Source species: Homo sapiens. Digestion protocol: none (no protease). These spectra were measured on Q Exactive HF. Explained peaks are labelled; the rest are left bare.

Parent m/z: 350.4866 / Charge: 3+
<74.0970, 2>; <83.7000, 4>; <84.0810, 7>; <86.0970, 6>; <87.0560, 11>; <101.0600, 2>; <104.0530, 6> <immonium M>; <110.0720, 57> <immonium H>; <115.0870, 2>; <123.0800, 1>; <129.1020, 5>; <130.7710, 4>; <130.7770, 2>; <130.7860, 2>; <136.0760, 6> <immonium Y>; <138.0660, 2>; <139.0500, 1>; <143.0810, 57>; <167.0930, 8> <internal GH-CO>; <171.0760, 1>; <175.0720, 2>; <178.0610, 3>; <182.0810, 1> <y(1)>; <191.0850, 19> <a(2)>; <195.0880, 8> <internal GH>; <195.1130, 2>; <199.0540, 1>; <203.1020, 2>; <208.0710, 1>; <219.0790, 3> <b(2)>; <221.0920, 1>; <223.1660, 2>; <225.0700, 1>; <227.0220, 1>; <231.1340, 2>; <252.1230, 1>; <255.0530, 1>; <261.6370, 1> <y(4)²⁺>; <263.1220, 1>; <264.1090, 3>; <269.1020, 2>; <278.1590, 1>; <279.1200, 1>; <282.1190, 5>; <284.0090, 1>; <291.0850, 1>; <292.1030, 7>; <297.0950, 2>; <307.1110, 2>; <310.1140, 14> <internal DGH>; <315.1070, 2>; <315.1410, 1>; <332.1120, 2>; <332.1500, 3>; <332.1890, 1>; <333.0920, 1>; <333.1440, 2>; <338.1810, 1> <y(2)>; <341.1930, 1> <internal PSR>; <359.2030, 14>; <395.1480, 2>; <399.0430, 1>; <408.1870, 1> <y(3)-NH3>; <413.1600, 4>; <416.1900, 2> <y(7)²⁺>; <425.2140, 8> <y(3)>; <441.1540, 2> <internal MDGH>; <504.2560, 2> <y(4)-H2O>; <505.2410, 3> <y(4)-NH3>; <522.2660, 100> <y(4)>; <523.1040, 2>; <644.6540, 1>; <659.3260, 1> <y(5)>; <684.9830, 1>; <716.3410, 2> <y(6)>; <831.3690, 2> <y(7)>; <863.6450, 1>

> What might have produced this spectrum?
SMDGHPSRY (99%)